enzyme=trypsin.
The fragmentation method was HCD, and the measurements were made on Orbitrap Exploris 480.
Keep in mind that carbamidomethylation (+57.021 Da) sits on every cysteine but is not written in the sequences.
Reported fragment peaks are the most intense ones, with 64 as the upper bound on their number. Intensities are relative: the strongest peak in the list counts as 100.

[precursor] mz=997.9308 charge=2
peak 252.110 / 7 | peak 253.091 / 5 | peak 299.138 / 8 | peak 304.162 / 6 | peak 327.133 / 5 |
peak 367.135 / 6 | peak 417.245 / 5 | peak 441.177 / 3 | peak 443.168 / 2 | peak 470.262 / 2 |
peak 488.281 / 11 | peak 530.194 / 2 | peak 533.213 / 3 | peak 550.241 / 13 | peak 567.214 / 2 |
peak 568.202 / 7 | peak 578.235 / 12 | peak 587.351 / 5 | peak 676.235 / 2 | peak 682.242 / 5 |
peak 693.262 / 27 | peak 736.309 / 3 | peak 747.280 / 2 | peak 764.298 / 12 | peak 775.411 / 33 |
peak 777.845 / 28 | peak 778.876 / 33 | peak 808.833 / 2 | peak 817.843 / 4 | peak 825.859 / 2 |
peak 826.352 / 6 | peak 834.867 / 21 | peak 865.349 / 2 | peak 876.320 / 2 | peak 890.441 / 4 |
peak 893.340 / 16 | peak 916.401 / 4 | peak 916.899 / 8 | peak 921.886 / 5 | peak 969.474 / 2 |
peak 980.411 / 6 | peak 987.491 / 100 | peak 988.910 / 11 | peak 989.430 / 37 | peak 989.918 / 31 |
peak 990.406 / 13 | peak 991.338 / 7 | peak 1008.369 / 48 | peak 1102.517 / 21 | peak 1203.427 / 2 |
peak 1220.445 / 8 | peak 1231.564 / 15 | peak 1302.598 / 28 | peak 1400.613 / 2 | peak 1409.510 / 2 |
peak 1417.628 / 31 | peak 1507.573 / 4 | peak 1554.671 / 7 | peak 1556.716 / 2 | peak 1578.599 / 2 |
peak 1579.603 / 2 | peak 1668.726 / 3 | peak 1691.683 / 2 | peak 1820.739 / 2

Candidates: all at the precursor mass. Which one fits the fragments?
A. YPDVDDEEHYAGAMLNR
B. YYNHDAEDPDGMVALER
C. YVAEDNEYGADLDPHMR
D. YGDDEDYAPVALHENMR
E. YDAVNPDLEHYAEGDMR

Answer: B

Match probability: 99%
Fragment matches: 304.162: y2, 417.245: y3, 488.281: y4, 587.351: y5, 775.411: y7, 890.441: y8, 987.491: y9, 1102.517: y10, 1231.564: y11, 1302.598: y12, 1417.628: y13, 1554.671: y14, 777.845: y14^2, 1668.726: y15, 834.867: y15^2, 916.401: y16^2, 327.133: b2, 441.177: b3, 578.235: b4, 693.262: b5, 764.298: b6, 893.340: b7, 1008.369: b8, 1220.445: b10, 1507.573: b13, 1691.683: b15, 1820.739: b16, 969.474: y9-18, 825.859: y15-18^2, 826.352: y15-17^2, 676.235: b5-17, 876.320: b7-17, 991.338: b8-17, 1203.427: b10-17, 299.138: a2, 550.241: a4, 736.309: a6, 865.349: a7, 252.110: internal NH, 253.091: internal HD, 367.135: internal NHD, 530.194: internal YNHD, 916.899: y16^2+i